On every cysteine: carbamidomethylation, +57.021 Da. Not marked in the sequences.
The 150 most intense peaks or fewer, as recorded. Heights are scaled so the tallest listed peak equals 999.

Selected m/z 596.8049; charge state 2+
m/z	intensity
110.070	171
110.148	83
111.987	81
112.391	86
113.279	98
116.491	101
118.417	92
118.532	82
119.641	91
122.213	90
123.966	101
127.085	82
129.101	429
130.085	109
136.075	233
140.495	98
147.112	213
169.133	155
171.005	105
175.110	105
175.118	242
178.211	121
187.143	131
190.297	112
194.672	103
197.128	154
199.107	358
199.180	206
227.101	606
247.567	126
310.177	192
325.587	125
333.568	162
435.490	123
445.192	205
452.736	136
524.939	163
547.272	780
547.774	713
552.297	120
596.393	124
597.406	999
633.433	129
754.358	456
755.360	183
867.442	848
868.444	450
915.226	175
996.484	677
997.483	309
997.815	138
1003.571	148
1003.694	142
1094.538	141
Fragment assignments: 147.112 is y1 +K, 310.177 is y2 +Y, 552.297 is y4 +EL, 754.358 is y6 +SD, 867.442 is y7 +I, 996.484 is y8 +E, 547.272 is y9++ +P, 197.128 is b2 +VP, 129.101 is y1-H2O, 130.085 is y1-NH3, 169.133 is a2, 199.107 is int PE-CO, 227.101 is int PE, 445.192 is int EISD, 136.075 is Imm-Y, 547.774 is y9++ isotope, 755.360 is y6 isotope, 868.444 is y7 isotope, 997.483 is y8 isotope
Peptide call: VPEISDELYK
Estimated confidence: 0.99
Intensity explained: 58% | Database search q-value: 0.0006 | Protein: 3-hydroxyacyl-CoA dehydrogenase, NAD-binding (Fjoh_4753, A5FAL7) | Residues: 376-385

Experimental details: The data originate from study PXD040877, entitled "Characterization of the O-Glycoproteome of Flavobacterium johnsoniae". The material is from Flavobacterium johnsoniae UW101. Sample conditions: strain: UW101; material: soluble fraction; extract: SDS-PAGE gel bands, trypsin digest. Protease: trypsin. The instrument was Orbitrap Fusion Lumos.